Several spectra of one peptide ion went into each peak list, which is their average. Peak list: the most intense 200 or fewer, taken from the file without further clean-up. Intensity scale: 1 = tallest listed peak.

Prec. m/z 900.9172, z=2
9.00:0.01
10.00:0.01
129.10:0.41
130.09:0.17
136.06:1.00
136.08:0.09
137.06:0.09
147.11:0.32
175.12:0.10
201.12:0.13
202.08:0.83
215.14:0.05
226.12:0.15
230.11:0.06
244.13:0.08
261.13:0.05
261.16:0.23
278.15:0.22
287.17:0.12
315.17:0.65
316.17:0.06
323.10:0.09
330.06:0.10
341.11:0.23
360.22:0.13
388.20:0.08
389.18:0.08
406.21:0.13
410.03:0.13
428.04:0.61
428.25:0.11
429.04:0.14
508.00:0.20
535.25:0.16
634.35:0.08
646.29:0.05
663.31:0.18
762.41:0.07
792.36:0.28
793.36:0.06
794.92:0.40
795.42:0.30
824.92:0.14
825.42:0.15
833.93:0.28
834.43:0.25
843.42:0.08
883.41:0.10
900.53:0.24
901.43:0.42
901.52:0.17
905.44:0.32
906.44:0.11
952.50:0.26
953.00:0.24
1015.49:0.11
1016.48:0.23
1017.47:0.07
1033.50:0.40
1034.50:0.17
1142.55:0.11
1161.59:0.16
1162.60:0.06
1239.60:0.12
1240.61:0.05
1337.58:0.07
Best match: MS[+79.9663]N[+0.9840]IIKQLEQEQMK
How sure: 99%
Other candidates: none
Modified residues: phosphorylation on S2 and deamidation on N3; Cleavages seen: 9 of 13; Source protein: Large ribosomal subunit protein bL19 (rplS, P0A7K6)
Assigned peaks:
- y1-H2O, 129.10
- y1-NH3, 130.09
- y1, 147.11
- y2-NH3, 261.13
- y2, 278.15
- y3-H2O, 388.20
- y3-NH3, 389.18
- y3, 406.21
- y4, 535.25
- y5-NH3, 646.29
- y5, 663.31
- y6, 792.36
- y6 M+1, 793.36
- y7, 905.44
- y7 M+1, 906.44
- y8-H2O, 1015.49
- y8-NH3, 1016.48
- y8-NH3 M+1, 1017.47
- y8, 1033.50
- y8 M+1, 1034.50
- y9, 1161.59
- y9 M+1, 1162.60

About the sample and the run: The origin of the sample is Escherichia coli. The experiment used HCD for fragmentation.